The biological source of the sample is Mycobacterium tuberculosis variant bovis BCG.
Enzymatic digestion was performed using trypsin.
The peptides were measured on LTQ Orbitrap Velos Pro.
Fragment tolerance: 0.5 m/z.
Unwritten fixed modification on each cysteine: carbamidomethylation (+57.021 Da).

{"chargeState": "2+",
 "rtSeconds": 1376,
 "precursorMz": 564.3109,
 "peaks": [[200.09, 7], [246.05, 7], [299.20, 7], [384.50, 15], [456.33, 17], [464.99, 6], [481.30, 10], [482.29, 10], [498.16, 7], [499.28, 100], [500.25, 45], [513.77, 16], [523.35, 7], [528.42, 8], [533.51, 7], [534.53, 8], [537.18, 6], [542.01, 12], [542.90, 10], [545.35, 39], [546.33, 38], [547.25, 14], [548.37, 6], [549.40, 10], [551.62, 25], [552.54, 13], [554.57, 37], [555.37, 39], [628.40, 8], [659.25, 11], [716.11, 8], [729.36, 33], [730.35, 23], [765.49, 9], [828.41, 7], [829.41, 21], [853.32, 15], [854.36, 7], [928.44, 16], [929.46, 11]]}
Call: AQVVANQLER - 0.99
Modified residues: none | Elemental formula: C47H82N16O16 | Theoretical neutral mass: 1126.6095 Da | Precursor error: -2.0 ppm | Explained intensity: 23% | Cleavages seen: 4 of 9 | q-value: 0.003 | Precursor neutral mass: 1126.607 Da | Order not shown by the fragments: A1-Q2, V4-A5, Q7-R10
Fragment ions:
ion	m/z
precursor-H2O++	555.37
y4	545.35
y7	829.41
y8	928.44
y8 13C	929.46
y5	659.25
b3	299.20
b2	200.09
y8++	464.99